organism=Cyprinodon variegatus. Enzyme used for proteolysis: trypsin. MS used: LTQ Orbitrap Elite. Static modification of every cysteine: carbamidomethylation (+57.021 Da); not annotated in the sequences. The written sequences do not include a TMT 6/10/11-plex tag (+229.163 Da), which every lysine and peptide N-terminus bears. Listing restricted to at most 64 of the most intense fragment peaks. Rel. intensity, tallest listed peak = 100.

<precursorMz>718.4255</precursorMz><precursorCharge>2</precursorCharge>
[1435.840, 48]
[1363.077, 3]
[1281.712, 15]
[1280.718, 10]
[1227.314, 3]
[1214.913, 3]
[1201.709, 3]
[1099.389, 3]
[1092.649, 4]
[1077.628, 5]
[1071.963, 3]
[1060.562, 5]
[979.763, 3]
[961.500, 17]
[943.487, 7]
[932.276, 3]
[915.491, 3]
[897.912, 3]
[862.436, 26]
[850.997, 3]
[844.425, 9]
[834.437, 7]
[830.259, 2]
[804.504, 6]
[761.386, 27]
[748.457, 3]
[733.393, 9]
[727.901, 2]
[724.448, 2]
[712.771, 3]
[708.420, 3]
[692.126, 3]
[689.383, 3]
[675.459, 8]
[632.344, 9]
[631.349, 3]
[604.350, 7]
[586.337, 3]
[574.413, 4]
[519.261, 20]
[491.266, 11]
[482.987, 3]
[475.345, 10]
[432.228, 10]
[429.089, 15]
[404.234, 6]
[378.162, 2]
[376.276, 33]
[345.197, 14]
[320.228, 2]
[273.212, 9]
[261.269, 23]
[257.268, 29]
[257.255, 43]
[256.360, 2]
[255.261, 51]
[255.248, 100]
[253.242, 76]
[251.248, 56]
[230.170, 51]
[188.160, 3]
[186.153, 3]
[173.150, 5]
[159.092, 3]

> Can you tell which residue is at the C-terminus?
The residue is lysine (K).

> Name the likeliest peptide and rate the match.
DSSLETVVK, 0.99

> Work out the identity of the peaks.
whole tag	230.170
b1	345.197
y1	376.276
a2	404.234
b2	432.228
y2	475.345
a3	491.266
b3	519.261
y3	574.413
a4	604.350
b4	632.344
y4	675.459
a5	733.393
b5	761.386
y5	804.504
a6	834.437
b6-H2O	844.425
b6	862.436
b7-H2O	943.487
b7	961.500
b8	1060.562
precursor	1435.840